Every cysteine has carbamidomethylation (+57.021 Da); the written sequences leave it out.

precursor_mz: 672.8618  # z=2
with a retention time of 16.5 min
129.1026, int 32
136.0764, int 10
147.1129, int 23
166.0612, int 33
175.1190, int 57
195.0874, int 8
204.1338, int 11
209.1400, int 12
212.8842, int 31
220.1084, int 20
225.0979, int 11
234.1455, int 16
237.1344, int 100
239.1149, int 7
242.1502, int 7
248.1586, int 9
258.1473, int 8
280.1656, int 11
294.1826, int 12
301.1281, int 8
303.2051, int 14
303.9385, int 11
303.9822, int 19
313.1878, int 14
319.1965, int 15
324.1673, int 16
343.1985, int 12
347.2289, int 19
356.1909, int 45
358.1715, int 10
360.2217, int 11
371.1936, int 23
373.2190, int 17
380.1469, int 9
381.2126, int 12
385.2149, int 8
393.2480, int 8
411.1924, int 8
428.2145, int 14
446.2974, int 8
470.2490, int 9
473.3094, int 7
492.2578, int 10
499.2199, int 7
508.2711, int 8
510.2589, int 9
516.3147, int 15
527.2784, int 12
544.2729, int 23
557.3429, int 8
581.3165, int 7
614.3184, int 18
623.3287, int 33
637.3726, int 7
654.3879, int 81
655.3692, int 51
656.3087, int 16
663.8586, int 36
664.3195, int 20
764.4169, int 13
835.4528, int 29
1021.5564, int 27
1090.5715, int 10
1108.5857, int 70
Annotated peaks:
y1	147.1129
y2	248.1586
y3	319.1965
y8	764.4169
y9	835.4528
y11	1021.5564
y12	1108.5857
y13^2	623.3287
b2	237.1344
b3	324.1673
b4	411.1924
b5	510.2589
y1-18	129.1026
y12-18	1090.5715
y13-18^2	614.3184
b5-18	492.2578
a2	209.1400
parent-18^2	663.8586
internal SVA	258.1473
Ranking: {"VHSSVASATSVATK": 0.99}
PTMs: none
Formula: C56H97N17O21
Share of listed intensity explained: 38%
Bonds covered: 9 of 13
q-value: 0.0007
Organism: Homo sapiens
Precursor neutral mass: 1343.709 Da
Cleavage: one end was not made by the enzyme
Order not fixed by the main ion series: S7-V11

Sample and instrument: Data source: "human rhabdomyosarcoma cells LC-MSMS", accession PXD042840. Source species: Homo sapiens. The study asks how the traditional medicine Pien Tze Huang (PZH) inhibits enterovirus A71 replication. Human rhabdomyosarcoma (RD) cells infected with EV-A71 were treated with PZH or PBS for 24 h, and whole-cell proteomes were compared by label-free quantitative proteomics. Sample conditions: strain: RD cell line; EV-A71 strain H; material: cells; medium: DMEM with 2% FBS; treatment: EV-A71 infection + vehicle (PBS); dose: MOI 0.01; time: 24 h. The sample was digested using trypsin. The spectra come from Q Exactive HF, and fragmentation was by HCD.